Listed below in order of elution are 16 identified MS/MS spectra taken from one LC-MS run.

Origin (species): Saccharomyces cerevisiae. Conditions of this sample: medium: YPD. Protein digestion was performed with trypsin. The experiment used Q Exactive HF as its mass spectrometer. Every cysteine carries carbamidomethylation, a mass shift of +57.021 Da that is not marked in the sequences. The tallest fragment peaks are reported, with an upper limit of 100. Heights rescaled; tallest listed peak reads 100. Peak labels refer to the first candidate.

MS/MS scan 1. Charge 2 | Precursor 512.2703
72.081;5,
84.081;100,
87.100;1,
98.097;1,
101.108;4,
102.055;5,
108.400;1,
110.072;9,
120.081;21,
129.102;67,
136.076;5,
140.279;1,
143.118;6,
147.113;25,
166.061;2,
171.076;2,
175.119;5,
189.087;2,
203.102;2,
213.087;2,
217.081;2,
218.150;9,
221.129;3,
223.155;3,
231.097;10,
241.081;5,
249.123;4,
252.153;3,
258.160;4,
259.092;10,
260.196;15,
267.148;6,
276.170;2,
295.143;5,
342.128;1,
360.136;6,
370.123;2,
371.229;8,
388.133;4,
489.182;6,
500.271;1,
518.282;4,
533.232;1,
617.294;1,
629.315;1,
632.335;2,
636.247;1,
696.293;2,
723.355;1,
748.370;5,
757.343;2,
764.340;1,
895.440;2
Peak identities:
immonium K-NH3	84.081
y1-H2O	129.102
y1	147.113
immonium F	120.081
y2	260.196
y3-H2O	371.229
TEEE internal	489.182
y6	748.370
immonium E	102.055
a1	101.108
b2-H2O	258.160
y4	518.282
EEE internal	388.133
b2	276.170
y7	895.440
EEE-H2O internal	370.123
y5-H2O	629.315
b5-H2O	617.294
b6	764.340
y4-H2O	500.271
Match: KFTEEELK (0.99)

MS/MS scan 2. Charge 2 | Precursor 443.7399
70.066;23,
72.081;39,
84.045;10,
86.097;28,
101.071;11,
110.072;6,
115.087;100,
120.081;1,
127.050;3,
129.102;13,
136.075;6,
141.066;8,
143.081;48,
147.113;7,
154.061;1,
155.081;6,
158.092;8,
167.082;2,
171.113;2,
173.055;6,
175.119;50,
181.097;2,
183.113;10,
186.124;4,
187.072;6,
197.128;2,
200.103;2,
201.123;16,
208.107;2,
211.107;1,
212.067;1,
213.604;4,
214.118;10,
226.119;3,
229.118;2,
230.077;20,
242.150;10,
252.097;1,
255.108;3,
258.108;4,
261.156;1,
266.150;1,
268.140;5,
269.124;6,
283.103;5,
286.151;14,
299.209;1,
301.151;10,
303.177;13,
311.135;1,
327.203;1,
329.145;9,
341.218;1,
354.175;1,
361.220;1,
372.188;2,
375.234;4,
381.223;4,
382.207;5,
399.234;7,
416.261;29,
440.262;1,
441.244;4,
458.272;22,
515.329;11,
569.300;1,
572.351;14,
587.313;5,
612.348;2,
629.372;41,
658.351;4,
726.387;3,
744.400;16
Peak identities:
a2	115.087
y1	175.119
b2	143.081
y6	629.372
immonium V	72.081
y3	416.261
immonium L/I	86.097
DGG internal	230.077
y7	744.400
y2-NH3	286.151
y5	572.351
y2	303.177
immonium Q	101.071
y4	515.329
LQ internal	242.150
GGV internal	214.118
immonium Q-NH3	84.045
DGGV internal	329.145
y1-NH3	158.092
y3-NH3	399.234
DG internal	173.055
AD internal	187.072
b3	258.108
y7-H2O	726.387
y6-NH3	612.348
VLQ internal	341.218
GGVL internal	327.203
Match: AADGGVLQR (0.99)

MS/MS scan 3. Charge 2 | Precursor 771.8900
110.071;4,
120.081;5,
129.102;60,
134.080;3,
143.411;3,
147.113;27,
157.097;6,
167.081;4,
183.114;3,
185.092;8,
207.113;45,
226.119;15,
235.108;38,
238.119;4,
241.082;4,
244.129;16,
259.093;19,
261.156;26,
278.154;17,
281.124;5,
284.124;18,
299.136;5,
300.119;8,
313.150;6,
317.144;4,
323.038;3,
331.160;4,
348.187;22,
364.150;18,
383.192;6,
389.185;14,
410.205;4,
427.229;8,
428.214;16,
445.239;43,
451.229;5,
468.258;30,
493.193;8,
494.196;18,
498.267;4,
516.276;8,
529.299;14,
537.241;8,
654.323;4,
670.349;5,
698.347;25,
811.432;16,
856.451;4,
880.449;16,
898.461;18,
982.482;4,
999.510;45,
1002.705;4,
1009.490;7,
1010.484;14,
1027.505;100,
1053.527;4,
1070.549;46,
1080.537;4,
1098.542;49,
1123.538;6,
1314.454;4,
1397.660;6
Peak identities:
b9	1027.505
y1-H2O	129.102
b10	1098.542
a10	1070.549
a9	999.510
y4	445.239
b4	468.258
y1	147.113
y2	261.156
b6	698.347
y3	348.187
b8	898.461
b7	811.432
b8-H2O	880.449
y2-NH3	244.129
y4-NH3	428.214
b9-NH3	1010.484
y4-H2O	427.229
PS internal	185.092
y5	516.276
b9-H2O	1009.490
PS-CO internal	157.097
PSN internal	299.136
a6	670.349
PSN-H2O internal	281.124
b4-NH3	451.229
PS-H2O internal	167.081
y5-H2O	498.267
b10-H2O	1080.537
y3-NH3	331.160
Match: RPVDTEISEAPSNK (0.99)

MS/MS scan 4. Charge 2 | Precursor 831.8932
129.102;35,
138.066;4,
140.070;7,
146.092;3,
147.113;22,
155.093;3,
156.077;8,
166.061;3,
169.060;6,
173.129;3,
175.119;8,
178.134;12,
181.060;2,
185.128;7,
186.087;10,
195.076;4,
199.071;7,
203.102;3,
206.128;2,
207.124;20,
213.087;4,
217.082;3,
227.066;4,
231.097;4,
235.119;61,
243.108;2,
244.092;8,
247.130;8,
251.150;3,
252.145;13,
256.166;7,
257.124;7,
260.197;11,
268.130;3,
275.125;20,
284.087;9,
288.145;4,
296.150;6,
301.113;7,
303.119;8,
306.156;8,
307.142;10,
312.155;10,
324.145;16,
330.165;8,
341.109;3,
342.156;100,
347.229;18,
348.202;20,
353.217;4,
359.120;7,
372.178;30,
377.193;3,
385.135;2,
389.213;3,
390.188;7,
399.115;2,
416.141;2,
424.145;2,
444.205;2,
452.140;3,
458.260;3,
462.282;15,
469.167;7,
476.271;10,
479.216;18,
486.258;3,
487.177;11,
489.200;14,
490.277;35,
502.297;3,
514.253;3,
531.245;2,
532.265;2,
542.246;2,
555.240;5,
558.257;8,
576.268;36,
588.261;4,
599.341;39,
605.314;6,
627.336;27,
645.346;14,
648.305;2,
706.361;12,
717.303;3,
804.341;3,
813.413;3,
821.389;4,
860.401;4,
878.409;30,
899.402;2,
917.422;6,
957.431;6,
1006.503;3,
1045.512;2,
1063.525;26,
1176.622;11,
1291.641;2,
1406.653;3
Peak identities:
b5	487.177
b2	186.087
b3-NH3	284.087
y1	175.119
b3	301.113
b5-H2O	469.167
b2-NH3	169.060
b4-NH3	399.115
b4	416.141
Match: NADDAHTIPESHLSR (0.90)

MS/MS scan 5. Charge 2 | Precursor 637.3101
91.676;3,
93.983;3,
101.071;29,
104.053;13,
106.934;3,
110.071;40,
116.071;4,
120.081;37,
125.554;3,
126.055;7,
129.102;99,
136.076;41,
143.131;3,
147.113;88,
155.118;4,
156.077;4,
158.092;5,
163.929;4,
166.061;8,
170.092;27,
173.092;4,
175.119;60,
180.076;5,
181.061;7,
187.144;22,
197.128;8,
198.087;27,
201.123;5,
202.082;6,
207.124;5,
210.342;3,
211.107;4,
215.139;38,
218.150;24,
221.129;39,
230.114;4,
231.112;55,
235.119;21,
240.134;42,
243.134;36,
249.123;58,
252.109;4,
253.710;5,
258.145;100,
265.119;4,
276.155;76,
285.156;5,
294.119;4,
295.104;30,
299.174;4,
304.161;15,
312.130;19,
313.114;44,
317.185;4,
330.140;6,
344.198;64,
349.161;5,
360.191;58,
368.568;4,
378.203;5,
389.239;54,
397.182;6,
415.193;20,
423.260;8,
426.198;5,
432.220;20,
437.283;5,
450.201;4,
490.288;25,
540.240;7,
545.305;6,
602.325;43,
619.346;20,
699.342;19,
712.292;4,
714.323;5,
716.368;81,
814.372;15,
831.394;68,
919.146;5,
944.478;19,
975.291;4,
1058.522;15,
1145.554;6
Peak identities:
y6	716.368
y7	831.394
y1	175.119
b3-NH3	313.114
y5	602.325
a1	101.071
b2-H2O	198.087
y3	432.220
y3-NH3	415.193
y8	944.478
b3-H2O	312.130
y6-NH3	699.342
y2	304.161
y9	1058.522
y7-NH3	814.372
b5-H2O	540.240
y4	545.305
y10	1145.554
b3	330.140
y1-NH3	158.092
NGL internal	285.156
b4-NH3	426.198
b7-NH3	712.292
Match: QSNLDNGLQER (0.99)

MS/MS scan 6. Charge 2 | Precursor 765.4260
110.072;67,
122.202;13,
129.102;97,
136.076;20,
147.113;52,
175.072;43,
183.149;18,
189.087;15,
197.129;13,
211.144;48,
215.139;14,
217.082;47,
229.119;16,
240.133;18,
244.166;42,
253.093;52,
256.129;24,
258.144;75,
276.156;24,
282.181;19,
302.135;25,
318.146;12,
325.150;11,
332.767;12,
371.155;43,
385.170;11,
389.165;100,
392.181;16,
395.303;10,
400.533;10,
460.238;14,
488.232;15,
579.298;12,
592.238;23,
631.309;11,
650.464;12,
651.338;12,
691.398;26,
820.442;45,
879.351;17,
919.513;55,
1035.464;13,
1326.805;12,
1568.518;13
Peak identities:
y1-H2O	129.102
immonium H	110.072
y8	919.513
y1	147.113
b2	217.082
y7	820.442
y2	244.166
y6	691.398
APL internal	282.181
a2	189.087
b4	385.170
Match: SEAPLIVEGHRPPK (0.99)

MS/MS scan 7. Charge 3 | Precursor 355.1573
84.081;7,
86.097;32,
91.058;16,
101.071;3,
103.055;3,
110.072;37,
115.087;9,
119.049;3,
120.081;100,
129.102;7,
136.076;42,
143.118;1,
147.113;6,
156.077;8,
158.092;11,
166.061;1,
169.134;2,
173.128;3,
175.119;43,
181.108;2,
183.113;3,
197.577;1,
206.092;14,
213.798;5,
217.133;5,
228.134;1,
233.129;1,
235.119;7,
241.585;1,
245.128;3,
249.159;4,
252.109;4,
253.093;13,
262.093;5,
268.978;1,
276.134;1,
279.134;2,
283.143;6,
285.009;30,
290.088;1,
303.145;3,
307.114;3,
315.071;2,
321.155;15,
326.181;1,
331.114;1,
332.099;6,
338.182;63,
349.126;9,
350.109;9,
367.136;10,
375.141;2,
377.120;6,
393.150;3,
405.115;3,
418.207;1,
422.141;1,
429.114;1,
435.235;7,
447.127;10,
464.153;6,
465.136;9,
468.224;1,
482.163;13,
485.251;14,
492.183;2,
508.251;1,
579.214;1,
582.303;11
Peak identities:
immonium F	120.081
y2	338.182
y1	175.119
immonium Y	136.076
immonium H	110.072
y2-NH3	321.155
y3	485.251
HD internal	253.093
b4	482.163
y4	582.303
y1-NH3	158.092
b3	367.136
b4-NH3	465.136
b3-NH3	350.109
b3-H2O	349.126
y4-NH3++	283.143
b4-H2O	464.153
PF-CO internal	217.133
NH internal	252.109
PF internal	245.128
b5	579.214
b4++	241.585
y3-NH3	468.224
Match: DNHDPFYR (0.95)

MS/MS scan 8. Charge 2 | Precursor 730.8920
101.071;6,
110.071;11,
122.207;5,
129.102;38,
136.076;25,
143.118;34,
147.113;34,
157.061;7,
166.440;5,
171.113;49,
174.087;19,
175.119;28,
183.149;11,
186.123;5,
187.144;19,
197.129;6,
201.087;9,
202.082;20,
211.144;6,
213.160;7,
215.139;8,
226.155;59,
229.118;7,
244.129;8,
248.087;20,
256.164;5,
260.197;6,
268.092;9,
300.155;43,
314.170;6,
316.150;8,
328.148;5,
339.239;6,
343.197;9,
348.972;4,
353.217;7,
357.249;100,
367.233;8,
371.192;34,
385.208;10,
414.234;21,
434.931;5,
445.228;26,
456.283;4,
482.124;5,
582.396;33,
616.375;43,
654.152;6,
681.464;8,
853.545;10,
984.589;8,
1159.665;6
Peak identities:
y3	357.249
y1-H2O	129.102
y1	147.113
y5	582.396
b2	202.082
a2	174.087
y8	853.545
y6	681.464
y9	984.589
y3-H2O	339.239
y2	260.197
Match: NSTSSMTAVPKPLK (0.99)

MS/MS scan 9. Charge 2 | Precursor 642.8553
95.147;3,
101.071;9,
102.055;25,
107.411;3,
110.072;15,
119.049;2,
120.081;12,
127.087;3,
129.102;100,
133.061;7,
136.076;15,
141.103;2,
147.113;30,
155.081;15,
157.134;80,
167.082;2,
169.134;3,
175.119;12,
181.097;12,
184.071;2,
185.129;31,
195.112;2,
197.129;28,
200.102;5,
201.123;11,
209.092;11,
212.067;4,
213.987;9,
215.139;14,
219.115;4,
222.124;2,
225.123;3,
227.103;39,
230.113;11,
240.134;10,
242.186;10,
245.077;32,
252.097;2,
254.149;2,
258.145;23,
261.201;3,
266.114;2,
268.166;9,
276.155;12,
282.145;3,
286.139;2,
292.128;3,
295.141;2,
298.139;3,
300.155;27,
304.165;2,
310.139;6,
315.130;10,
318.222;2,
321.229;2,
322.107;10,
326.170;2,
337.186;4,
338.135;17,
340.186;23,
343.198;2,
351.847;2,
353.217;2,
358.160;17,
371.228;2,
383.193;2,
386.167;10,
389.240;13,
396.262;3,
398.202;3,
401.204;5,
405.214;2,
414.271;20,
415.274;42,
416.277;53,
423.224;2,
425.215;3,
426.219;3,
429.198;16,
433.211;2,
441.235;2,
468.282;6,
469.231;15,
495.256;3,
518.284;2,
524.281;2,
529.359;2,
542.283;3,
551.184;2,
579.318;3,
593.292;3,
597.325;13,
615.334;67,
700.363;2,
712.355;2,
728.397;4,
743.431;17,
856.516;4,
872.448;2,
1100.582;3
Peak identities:
y1-H2O	129.102
a2	157.134
y5	615.334
b2	185.129
y1	147.113
b3	300.155
immonium E	102.055
y2-H2O	258.145
PEI internal	340.186
y6	743.431
LDE internal	358.160
b4	429.198
PEIE internal	469.231
y5-H2O	597.325
y3	389.240
y2	276.155
ELKP internal	468.282
a4	401.204
y7	856.516
y9	1100.582
b5	542.283
b3-H2O	282.145
y3-H2O	371.228
y4	518.284
Match: ALDELKPEIEK (0.99)

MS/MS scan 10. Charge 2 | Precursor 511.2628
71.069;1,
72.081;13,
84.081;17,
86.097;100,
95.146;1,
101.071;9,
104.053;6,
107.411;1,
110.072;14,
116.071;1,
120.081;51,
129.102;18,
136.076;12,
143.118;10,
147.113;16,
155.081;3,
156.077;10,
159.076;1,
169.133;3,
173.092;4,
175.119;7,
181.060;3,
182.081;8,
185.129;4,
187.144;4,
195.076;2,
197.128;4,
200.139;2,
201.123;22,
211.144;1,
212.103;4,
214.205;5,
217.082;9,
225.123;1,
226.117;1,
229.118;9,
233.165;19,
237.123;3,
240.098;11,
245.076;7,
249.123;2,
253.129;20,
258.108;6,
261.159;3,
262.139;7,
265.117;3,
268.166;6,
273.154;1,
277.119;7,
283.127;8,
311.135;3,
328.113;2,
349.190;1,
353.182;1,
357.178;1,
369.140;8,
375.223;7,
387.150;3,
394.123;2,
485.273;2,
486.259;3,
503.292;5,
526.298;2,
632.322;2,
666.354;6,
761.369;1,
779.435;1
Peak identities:
immonium L/I	86.097
immonium F	120.081
LD-CO internal	201.123
a2	233.165
y1-H2O	129.102
immonium K-NH3	84.081
y1	147.113
EQ-H2O internal	240.098
LD internal	229.118
immonium Q	101.071
EEQ-H2O internal	369.140
y2	262.139
FE internal	277.119
y3	375.223
EQ internal	258.108
EEQ internal	387.150
y4-NH3	486.259
b2	261.159
y4-H2O	485.273
FE-CO internal	249.123
y5	632.322
y6	761.369
QLD internal	357.178
Match: LFEEQLDK (0.98)

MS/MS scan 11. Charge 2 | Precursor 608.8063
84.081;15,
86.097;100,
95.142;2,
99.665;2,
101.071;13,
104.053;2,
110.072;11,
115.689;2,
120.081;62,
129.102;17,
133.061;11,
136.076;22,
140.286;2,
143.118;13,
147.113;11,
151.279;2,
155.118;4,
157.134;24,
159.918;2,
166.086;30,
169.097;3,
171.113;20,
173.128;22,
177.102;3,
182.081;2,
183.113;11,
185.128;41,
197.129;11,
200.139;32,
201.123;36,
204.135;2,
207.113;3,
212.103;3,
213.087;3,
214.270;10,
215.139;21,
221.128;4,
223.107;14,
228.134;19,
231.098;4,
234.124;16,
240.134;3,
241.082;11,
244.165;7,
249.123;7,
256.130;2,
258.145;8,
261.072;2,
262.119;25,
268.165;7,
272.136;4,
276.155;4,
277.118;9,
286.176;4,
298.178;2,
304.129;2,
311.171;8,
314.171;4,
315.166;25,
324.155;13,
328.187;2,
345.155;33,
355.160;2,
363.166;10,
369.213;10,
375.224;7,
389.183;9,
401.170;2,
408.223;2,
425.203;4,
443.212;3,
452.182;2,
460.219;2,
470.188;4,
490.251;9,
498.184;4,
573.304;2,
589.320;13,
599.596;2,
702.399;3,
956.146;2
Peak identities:
immonium L/I	86.097
b2	171.113
y1-H2O	129.102
immonium K-NH3	84.081
a2	143.118
y5	589.320
y1	147.113
y4	490.251
a3	258.145
y3	375.224
y2	276.155
VDV internal	314.171
b5-NH3	498.184
y6	702.399
VDVE internal	443.212
IVD internal	328.187
b4	401.170
Match: LGDDNIVDVEK (0.99)

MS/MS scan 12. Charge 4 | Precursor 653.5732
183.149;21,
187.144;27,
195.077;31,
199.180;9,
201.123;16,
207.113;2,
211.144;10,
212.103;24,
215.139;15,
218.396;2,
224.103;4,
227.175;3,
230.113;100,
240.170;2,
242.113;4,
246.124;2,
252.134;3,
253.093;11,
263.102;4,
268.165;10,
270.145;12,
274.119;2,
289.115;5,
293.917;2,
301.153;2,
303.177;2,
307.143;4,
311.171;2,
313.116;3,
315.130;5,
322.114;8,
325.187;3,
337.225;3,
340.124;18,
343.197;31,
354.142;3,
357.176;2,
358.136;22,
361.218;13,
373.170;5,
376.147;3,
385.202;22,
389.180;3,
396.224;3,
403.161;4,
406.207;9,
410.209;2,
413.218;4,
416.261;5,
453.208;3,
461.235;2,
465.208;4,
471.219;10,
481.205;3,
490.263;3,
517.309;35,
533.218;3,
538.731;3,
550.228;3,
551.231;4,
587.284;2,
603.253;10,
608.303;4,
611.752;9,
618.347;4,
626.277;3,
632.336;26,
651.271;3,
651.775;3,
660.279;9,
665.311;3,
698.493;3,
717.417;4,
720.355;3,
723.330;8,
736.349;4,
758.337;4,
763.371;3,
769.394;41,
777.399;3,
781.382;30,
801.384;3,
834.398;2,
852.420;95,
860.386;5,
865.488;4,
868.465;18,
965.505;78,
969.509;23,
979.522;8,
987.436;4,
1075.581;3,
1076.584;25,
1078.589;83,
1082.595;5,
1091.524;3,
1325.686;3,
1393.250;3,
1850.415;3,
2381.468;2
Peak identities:
y6	769.394
y4	517.309
y5	632.336
y8	969.509
y6++	385.202
a2	183.149
y7	868.465
b2	211.144
y3	416.261
y9	1082.595
y19+++	736.349
y11	1325.686
y2	303.177
Match: LPPPGIQDDHSEENLTVHDTLQR (0.99)

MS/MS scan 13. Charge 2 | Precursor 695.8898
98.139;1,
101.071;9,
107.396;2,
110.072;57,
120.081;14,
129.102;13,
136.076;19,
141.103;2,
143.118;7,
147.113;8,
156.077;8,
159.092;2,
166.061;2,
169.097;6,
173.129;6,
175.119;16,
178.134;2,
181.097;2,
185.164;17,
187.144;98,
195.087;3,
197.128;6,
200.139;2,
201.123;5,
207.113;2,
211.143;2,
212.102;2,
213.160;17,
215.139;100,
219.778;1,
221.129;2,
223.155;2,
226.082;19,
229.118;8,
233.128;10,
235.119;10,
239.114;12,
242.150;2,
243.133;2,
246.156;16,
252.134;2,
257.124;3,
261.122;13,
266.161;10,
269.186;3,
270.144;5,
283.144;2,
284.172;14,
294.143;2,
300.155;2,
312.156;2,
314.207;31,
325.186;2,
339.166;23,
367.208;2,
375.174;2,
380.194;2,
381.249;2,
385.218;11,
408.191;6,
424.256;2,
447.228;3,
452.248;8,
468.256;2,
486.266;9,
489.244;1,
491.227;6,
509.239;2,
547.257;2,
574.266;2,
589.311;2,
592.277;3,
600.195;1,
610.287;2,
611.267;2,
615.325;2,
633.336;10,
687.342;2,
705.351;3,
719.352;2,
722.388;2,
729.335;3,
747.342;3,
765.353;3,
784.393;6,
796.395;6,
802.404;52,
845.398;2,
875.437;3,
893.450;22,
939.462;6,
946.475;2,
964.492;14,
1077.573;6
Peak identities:
b2	215.139
a2	187.144
immonium H	110.072
b3	314.207
y7	893.450
immonium Y	136.076
LV-CO internal	185.164
LV internal	213.160
y2	284.172
immonium F	120.081
y8	964.492
PY internal	261.122
y1-H2O	129.102
TH internal	239.114
y3	385.218
PY-CO internal	233.128
y2-H2O	266.161
y5	633.336
y4	486.266
y1	147.113
y9	1077.573
PYF internal	408.191
b2-H2O	197.128
y6	796.395
AP internal	169.097
y7-H2O	875.437
PYFTTH internal	747.342
y7++	447.228
AP-CO internal	141.103
PYFT internal	509.239
y8-H2O	946.475
PYFTT internal	610.287
VIAP internal	381.249
y4-H2O	468.256
y3-H2O	367.208
y5-H2O	615.325
Match: TLVIAPYFTTHK (0.99)

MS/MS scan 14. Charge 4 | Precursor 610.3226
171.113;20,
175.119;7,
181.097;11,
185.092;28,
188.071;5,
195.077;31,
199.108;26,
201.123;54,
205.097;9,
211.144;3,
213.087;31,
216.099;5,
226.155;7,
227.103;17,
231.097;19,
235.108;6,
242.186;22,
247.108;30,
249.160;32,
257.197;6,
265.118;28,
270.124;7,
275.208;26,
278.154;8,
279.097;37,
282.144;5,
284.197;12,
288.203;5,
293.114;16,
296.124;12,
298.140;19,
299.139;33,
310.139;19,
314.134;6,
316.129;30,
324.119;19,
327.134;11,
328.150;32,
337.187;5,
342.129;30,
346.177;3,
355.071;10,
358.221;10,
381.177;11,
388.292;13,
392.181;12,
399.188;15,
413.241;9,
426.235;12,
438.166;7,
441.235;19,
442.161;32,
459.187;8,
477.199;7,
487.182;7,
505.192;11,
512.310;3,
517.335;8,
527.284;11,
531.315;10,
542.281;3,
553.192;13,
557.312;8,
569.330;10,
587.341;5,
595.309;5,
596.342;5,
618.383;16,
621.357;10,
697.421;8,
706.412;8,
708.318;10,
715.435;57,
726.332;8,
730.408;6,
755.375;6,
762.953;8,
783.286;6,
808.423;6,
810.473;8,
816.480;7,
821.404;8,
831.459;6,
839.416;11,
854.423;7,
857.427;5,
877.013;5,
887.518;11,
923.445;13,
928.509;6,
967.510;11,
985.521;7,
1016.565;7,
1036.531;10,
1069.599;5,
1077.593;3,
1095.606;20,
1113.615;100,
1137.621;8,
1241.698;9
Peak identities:
y10	1113.615
y6	715.435
YYD internal	442.161
PTE internal	328.150
b2-H2O	213.087
b3-H2O	342.129
y2	275.208
y10-H2O	1095.606
PTEI internal	441.235
PTE-H2O internal	310.139
PEA internal	298.140
b2	231.097
y5	618.383
PEAT internal	399.188
y3	388.292
ILG internal	284.197
KPEA internal	426.235
YDI internal	392.181
y8	887.518
b4-H2O	505.192
y6++	358.221
PTEIK internal	569.330
y11++	621.357
y6-H2O	697.421
y10++	557.312
y14++	762.953
y4	517.335
y13++	706.412
y7	816.480
y9	1016.565
y2-H2O	257.197
b6-H2O	783.286
y16++	877.013
Match: ETEYYDILGIKPEATPTEIKK (0.99)

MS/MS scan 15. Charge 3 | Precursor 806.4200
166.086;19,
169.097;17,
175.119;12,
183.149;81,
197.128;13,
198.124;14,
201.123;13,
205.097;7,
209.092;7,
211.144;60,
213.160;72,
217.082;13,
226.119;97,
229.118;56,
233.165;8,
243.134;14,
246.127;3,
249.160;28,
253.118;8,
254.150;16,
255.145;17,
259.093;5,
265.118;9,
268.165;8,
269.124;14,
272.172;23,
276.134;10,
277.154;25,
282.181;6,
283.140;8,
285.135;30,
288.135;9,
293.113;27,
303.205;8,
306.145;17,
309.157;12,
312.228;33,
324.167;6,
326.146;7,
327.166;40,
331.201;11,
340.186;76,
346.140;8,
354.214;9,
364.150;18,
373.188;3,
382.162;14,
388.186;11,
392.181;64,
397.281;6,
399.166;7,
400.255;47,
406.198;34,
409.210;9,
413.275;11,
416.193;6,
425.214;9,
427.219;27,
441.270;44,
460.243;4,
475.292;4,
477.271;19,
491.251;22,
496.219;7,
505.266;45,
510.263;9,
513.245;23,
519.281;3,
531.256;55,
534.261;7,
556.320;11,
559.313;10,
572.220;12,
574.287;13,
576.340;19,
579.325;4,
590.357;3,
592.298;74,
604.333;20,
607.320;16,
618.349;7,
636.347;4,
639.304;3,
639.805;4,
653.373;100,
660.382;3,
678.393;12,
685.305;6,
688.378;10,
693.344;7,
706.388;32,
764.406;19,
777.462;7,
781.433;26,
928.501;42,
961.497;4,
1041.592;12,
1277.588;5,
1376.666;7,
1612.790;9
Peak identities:
y6	653.373
y8	928.501
b7	706.388
y7	781.433
y2	272.172
y7-NH3	764.406
y2-NH3	255.145
b2	197.128
a7	678.393
y9	1041.592
y1	175.119
y5	556.320
b7-H2O	688.378
y14	1612.790
b3	268.165
b13	1376.666
y6-NH3	636.347
Match: VPAITSHVPTDEELFQPNGIPR (0.99)

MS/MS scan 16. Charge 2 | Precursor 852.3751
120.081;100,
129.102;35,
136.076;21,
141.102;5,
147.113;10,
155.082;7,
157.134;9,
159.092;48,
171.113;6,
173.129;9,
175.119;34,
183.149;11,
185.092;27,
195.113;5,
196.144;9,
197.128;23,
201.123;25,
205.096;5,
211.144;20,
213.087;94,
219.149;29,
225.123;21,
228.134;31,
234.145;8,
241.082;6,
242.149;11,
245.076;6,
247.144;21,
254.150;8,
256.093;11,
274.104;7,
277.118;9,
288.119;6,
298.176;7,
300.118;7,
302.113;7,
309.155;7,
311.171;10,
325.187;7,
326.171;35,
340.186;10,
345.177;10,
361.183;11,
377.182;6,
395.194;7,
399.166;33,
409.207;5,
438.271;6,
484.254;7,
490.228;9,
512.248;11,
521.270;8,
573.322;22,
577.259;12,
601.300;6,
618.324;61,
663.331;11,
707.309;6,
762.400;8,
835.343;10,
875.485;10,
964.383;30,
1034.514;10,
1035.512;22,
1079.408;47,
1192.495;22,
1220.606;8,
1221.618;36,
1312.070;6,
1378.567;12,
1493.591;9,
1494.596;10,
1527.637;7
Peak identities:
immonium W	159.092
y9	1079.408
b3	326.171
y1	175.119
PDW internal	399.166
y8	964.383
y10	1192.495
b2	211.144
y5	577.259
y11	1378.567
y3	361.183
a2	183.149
SEG-H2O internal	256.093
b4	512.248
y7	835.343
y12 13C	1494.596
y4	490.228
y12	1493.591
a4	484.254
a3	298.176
SEG internal	274.104
Match: LPDWLDEEESEGER (0.99)